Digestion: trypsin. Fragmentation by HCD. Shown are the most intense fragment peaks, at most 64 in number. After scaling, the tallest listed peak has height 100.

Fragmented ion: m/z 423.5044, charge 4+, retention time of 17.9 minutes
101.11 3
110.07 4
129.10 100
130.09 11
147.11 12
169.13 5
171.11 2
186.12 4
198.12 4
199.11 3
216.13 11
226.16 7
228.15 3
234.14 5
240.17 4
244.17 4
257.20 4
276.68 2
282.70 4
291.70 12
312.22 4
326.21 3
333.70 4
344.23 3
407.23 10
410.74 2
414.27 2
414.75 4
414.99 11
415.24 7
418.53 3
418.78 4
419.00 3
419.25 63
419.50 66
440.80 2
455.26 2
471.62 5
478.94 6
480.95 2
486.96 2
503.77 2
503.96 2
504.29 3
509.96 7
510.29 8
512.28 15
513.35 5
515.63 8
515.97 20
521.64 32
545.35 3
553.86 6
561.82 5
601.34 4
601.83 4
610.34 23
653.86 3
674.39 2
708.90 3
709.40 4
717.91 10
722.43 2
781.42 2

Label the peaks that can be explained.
[(129.10, "b2^2+"), (419.50, "parent-NH3^4+ isotope"), (419.25, "parent-NH3^4+"), (521.64, "y13^3+"), (610.34, "y10^2+"), (512.28, "y8^2+"), (147.11, "y1"), (216.13, "y2-H2O"), (130.09, "y1-NH3"), (717.91, "y12^2+"), (407.23, "y10^3+"), (510.29, "y4"), (515.63, "b13^3+"), (226.16, "int. KP"), (478.94, "y12^3+"), (561.82, "y9^2+"), (234.14, "y2"), (709.40, "y12-NH3^2+"), (257.20, "b2"), (601.83, "y10-NH3^2+"), (601.34, "y10-H2O^2+"), (333.70, "y5^2+"), (240.17, "b2-NH3"), (344.23, "b3"), (419.00, "parent-H2O^4+"), (101.11, "a1"), (708.90, "y12-H2O^2+"), (228.15, "b4-NH3^2+"), (455.26, "y7^2+"), (674.39, "y11^2+"), (276.68, "b5-NH3^2+"), (781.42, "y6"), (503.77, "y8-NH3^2+")]

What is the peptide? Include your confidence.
{"KKSKPVNKDRYISK": "99%"}